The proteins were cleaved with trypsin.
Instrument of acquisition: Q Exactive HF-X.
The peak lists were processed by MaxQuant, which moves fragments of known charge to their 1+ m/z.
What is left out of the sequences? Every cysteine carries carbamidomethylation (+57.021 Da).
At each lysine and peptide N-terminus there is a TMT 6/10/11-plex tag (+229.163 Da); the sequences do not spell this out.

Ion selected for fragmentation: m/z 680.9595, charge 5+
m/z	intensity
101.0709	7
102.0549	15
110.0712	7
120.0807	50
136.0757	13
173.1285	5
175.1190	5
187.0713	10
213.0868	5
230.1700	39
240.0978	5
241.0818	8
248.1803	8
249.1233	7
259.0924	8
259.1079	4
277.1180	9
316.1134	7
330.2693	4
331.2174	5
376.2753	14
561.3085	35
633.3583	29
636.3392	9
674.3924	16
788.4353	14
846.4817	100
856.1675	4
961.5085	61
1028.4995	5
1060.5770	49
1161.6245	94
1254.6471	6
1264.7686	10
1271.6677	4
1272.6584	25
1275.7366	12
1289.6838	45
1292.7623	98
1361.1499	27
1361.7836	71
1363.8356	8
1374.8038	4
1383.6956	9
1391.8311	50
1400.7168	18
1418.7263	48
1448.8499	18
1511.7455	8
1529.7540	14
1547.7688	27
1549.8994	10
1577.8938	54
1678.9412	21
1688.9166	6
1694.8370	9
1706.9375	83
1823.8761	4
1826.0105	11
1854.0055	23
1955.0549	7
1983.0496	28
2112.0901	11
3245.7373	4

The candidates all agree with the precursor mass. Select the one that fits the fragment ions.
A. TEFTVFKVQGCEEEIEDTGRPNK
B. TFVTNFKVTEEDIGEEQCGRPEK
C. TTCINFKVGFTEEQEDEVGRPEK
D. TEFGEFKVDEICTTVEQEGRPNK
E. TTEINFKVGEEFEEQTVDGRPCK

Answer: E (TTEINFKVGEEFEEQTVDGRPCK). Counting the matched b and y ions gives 2 for A, 3 for B, 2 for C, 2 for D and 23 for E.

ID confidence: confident, 99%
Labelled peaks: imm Q at 101.0709, imm E at 102.0549, imm F at 120.0807, int. GE at 187.0713, tag ion at 230.1700, int. EE-H2O at 241.0818, int. EF-CO at 249.1233, int. EE at 259.0924, int. EF-H2O at 259.1079, int. EF at 277.1180, int. GEE at 316.1134, b1 at 331.2174, y1 at 376.2753, b3 at 561.3085, y3 at 633.3583, y9-H2O(2+) at 636.3392, b4 at 674.3924, b5 at 788.4353, y5 at 846.4817, y6 at 961.5085, y7 at 1060.5770, y8 at 1161.6245, a7 at 1264.7686, y9-H2O at 1271.6677, y9-NH3 at 1272.6584, b7-NH3 at 1275.7366, y9 at 1289.6838, b7 at 1292.7623, a8 at 1363.8356, b8-NH3 at 1374.8038, b8 at 1391.8311, y10-H2O at 1400.7168, y10 at 1418.7263, b9 at 1448.8499, y11-H2O at 1529.7540, y11 at 1547.7688, a10 at 1549.8994, b10 at 1577.8938, a11 at 1678.9412, b11-H2O at 1688.9166, y12 at 1694.8370, b11 at 1706.9375, y13 at 1823.8761, a12 at 1826.0105, b12 at 1854.0055, a13 at 1955.0549, b13 at 1983.0496, b14 at 2112.0901